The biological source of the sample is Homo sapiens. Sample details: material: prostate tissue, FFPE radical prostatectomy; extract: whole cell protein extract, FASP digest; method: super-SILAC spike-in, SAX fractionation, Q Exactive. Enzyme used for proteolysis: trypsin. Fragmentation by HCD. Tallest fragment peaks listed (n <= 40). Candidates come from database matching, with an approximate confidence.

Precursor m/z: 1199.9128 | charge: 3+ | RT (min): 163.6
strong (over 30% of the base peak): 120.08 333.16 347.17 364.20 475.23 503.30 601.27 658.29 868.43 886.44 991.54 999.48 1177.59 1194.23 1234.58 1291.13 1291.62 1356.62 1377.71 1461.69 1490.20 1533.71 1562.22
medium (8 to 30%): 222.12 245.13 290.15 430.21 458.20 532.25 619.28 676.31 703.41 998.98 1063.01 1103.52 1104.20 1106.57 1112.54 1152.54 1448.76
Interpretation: AAFGQGSGPIMLDEVQC[Carbamidomethyl]TGTEASLADC[Carbamidomethyl]KSLGWLK (very high)
Error: +6.0 ppm
Matched intensity: 71%
Protein: Galectin-3-binding protein (LGALS3BP, Q08380)
Protein positions: 77-110
Taxon: Homo sapiens
Precursor neutral mass: 3596.717 Da
Order taken from the database: A1-F3, P9-I10, D13-E14, C17-T18, G19-E21, S23-A25, C27-K28, S29-L30, G31-K34
Fragment ions:
120.08,Imm-F
290.15,b3
333.16,FGQ internal
347.17,b4
458.20,b5-NH3
475.23,b5
503.30,y4
532.25,b6
601.27,b7-H2O
619.28,b7
658.29,b8-H2O
676.31,b8
703.41,y6
868.43,y16++
886.44,b10
991.54,y8
998.98,y18++
999.48,b11-H2O
1063.01,y19++
1103.52,y31+++
1106.57,y9
1112.54,y20++
1194.23,precursor-NH3+++
1234.58,y22++
1291.13,y23++
1291.62,y23++ iso1
1356.62,y24++
1377.71,y12
1448.76,y13